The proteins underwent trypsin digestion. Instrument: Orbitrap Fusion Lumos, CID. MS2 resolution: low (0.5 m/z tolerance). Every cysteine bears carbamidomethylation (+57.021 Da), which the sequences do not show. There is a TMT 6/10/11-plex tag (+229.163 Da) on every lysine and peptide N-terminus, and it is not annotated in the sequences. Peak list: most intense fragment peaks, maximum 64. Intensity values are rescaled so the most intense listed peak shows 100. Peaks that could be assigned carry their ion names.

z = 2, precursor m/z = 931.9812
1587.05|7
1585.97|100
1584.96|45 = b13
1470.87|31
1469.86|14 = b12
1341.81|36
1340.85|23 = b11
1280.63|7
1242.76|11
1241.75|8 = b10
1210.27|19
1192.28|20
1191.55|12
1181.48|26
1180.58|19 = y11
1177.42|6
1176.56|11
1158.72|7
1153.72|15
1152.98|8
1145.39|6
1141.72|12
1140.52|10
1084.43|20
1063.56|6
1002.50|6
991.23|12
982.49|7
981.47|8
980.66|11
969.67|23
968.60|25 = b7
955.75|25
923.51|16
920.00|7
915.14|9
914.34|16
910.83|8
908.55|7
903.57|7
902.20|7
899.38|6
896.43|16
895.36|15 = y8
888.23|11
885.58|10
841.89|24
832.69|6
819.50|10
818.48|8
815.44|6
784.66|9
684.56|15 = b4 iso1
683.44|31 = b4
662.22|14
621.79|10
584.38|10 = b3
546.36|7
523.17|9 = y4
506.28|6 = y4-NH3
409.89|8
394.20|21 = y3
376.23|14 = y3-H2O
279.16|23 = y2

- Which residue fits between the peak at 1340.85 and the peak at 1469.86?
  Gap 129.01: glutamate (E), residue mass 129.04.

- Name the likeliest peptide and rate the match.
  1. QILVGDIGDTVEDPY, probability 98%

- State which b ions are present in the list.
  b3, b4, b7, b10, b11, b12 and b13.

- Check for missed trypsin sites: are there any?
  No, none.

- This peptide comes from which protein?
  Cofilin 2, muscle (Predicted), isoform CRA_b (Cfl2, A6HBL2), residues 54 to 68.

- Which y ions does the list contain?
  y2, y3, y4, y8 and y11.